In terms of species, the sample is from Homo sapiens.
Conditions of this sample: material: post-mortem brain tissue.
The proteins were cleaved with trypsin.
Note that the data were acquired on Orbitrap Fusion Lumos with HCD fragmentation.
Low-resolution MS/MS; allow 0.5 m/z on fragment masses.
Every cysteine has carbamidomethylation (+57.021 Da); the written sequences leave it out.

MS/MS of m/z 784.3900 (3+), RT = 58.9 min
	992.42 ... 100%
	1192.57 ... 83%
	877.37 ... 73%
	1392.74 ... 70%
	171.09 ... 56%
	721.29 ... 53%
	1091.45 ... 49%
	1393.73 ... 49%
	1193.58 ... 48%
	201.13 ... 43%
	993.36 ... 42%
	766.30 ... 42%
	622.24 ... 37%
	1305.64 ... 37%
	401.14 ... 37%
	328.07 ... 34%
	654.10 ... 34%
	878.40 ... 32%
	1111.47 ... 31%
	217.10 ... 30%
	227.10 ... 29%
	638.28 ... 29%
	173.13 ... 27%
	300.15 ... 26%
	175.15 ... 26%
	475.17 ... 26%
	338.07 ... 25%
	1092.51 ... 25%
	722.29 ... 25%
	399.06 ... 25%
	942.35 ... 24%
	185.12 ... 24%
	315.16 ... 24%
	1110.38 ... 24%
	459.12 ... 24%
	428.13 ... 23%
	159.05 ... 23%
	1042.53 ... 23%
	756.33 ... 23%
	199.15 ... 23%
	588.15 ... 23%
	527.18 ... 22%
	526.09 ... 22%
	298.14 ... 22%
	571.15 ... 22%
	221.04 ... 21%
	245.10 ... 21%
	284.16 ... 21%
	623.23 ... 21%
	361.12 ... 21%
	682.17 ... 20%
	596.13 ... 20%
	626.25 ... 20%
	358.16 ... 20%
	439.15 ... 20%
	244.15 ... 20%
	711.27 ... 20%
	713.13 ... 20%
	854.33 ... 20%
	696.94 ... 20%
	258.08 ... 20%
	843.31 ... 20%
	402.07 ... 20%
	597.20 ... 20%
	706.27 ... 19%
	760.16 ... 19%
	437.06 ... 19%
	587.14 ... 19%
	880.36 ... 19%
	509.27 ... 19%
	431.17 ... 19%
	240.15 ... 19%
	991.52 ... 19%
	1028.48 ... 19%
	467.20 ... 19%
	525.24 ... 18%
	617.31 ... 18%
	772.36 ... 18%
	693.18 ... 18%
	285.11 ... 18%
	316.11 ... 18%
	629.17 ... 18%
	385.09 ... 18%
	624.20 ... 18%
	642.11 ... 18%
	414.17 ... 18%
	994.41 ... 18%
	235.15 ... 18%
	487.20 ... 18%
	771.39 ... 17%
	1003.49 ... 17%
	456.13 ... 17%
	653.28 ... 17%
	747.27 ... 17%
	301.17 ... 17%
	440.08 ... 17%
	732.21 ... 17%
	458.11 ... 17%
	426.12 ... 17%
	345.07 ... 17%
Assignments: y1 at 175.15, y2 at 338.07, y3 at 475.17, y4 at 622.24, y5 at 721.29, y5(2+) at 361.12, y7 at 877.37, y7(2+) at 439.15, y8 at 992.42, y9 at 1091.45, y10 at 1192.57, y11 at 1305.64, y11(2+) at 653.28, y12 at 1392.74, y12(2+) at 696.94, y15(2+) at 854.33, b2 at 171.09, b3 at 300.15, b15(2+) at 766.30, b6-H2O at 626.25, b8-NH3 at 843.31, b9-NH3 at 942.35, y5 iso1 at 722.29, y7 iso1 at 878.40, y8 iso1 at 993.36, y9 iso1 at 1092.51, y10 iso1 at 1193.58, y12 iso1 at 1393.73
Likeliest peptide: GIEDTQDTVSLTVDGVVFHYR (99%)
PTMs: none
Error: +1.7 ppm
Bonds covered: 15 of 20
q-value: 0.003
Protein match: Versican core protein (VCAN, P13611)
Position in protein: 135-155
Species: Homo sapiens
Specificity: one end was not made by the enzyme